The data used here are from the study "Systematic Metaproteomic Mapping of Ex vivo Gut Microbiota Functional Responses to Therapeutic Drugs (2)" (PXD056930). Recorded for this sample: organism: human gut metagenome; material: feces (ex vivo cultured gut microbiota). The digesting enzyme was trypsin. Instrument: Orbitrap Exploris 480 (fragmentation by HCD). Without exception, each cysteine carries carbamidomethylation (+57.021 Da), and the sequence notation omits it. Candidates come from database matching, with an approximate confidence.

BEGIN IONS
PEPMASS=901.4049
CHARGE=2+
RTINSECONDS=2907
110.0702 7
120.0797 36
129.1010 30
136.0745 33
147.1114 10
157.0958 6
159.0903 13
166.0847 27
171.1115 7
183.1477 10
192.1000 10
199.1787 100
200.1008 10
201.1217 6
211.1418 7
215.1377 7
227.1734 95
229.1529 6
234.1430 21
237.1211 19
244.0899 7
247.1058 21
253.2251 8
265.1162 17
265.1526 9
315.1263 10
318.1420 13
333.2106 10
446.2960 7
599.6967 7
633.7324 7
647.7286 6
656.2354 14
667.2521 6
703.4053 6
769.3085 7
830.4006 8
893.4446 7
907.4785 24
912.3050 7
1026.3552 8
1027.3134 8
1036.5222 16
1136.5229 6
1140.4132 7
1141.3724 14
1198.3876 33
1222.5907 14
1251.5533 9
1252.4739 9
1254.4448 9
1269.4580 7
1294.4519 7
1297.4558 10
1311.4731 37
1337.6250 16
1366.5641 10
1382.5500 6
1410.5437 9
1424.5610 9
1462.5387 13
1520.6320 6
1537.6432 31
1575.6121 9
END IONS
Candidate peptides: {"LLIGDDEHGWDDNGVF": "confident"}
Mods: none
Formula: C80H112N20O28
Monoisotopic mass: 1800.7955 Da
Precursor mass error: -0.1 ppm
Intensity explained: 37%
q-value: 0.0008
Residues the ladder does not order: G4-W10, D12-G14
Assigned peaks: immonium H (110.0702), immonium F (120.0797), immonium W (159.0903), y1 (166.0847), a2 (199.1787), b2 (227.1734), y2 (265.1526), b10 (1136.5229), b11 (1251.5533), y13 (1462.5387), b14 (1537.6432), y14 (1575.6121)